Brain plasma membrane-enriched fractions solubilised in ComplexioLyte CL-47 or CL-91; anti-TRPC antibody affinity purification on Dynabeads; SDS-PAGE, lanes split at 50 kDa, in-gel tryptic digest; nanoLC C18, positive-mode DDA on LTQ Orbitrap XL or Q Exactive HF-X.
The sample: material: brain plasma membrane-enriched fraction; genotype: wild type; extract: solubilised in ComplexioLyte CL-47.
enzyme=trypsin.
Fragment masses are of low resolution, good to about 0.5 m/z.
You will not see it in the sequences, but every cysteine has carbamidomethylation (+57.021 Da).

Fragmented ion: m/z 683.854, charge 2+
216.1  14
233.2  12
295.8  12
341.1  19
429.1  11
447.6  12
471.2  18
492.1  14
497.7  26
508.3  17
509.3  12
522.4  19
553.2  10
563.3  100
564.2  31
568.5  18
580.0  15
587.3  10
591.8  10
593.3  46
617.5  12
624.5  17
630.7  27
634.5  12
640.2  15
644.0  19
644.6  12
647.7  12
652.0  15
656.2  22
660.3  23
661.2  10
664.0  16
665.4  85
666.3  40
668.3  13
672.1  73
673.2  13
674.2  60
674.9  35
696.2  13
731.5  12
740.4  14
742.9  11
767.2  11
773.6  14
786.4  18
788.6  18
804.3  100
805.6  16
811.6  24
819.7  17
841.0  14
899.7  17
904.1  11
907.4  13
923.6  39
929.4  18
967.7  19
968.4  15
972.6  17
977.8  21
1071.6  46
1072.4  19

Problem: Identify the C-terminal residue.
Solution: Y, tyrosine.

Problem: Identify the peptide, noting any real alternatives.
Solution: KDGVYPAQLVNY
Conf.: 99%

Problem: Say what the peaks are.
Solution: 216.1: a2; 508.3: y4; 563.3: b5; 564.2: b5+i; 593.3: b11^2; 660.3: b6; 661.2: b6+i; 674.9: parent-H2O^2; 731.5: b7; 804.3: y7; 972.6: b9; 1071.6: b10; 1072.4: b10+i

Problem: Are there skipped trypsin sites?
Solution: 1 found, after K1.

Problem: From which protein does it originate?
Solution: Huntingtin-interacting protein 1-related protein (Hip1r, Q9JKY5, Mus musculus), residues 1057 to 1068; number of other genes with the same peptide: 1.

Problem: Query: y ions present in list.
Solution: y4 and y7.

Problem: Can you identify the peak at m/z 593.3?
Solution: m/z 593.3 is assigned as b11^2, that is, the first 11 residues (KDGVYPAQLVN), charge 2+.